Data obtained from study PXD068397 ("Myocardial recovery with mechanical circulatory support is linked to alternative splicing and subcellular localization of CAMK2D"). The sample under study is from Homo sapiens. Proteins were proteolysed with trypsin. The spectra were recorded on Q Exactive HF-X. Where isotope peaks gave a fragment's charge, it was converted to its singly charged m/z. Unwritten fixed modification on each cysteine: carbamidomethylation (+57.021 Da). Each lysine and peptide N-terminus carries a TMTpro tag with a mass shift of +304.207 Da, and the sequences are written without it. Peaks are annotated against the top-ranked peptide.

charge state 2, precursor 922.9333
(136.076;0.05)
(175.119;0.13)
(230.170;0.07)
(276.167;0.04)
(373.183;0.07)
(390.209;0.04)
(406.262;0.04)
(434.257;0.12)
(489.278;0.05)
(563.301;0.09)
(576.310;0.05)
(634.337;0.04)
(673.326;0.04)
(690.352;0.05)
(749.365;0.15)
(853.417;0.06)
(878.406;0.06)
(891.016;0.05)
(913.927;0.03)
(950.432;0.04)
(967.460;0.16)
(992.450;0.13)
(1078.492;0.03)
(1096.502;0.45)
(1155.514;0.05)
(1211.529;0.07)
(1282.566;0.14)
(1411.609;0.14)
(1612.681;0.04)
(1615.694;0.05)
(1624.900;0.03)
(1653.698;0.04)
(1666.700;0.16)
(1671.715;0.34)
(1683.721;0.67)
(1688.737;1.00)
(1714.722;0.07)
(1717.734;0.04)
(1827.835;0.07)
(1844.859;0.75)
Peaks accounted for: 136.076 Imm-Y, 175.119 y1, 276.167 y2, 373.183 y3-NH3, 390.209 y3, 406.262 a1, 434.257 b1, 489.278 y4, 563.301 b2, 576.310 y5, 634.337 b3, 673.326 y6-NH3, 690.352 y6, 749.365 b4, 853.417 y7, 878.406 b5, 913.927 precursor-H2O^2, 950.432 y8-NH3, 967.460 y8, 992.450 b6, 1078.492 y9-H2O, 1096.502 y9, 1155.514 b7, 1211.529 y10, 1282.566 y11, 1411.609 y12, 1844.859 precursor
Candidate: EEADENYNSVNTR
Match confidence: 99%
Modified residues: only the fixed ones
Precursor mass error: +0.6 ppm
Share of listed intensity explained: 54%
Cleavages seen: 12 of 12
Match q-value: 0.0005
Taxon: Homo sapiens
Measured neutral mass: 1843.852 Da